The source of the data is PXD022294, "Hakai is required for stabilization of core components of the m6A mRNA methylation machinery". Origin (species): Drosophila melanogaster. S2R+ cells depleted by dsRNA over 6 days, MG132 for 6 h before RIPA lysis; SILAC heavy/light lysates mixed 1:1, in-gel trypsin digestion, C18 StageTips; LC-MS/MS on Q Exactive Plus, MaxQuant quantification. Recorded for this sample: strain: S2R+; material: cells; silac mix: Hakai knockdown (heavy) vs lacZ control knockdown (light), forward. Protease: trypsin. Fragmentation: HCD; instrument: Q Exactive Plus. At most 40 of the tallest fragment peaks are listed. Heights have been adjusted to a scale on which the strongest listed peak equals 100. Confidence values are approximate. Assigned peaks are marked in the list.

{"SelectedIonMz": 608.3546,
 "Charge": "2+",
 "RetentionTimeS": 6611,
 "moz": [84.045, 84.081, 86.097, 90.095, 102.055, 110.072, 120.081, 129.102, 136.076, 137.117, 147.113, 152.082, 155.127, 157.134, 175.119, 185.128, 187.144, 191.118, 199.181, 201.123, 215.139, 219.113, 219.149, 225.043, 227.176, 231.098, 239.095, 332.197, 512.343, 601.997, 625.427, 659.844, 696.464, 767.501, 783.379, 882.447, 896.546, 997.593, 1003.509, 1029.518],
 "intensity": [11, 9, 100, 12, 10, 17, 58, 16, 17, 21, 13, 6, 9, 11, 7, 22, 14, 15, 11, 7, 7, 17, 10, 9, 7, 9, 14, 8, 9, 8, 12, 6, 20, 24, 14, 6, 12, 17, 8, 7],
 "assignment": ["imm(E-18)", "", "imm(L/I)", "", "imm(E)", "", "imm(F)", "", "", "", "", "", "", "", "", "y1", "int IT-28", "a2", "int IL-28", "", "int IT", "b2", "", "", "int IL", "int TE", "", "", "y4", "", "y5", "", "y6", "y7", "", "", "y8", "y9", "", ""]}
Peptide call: FATEAAITILR[+10.0083] - 99%
Mods: a heavy SILAC label on R11
Share of listed intensity explained: 61%
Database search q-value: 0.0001
Species: Drosophila melanogaster
Precursor neutral mass: 1214.695 Da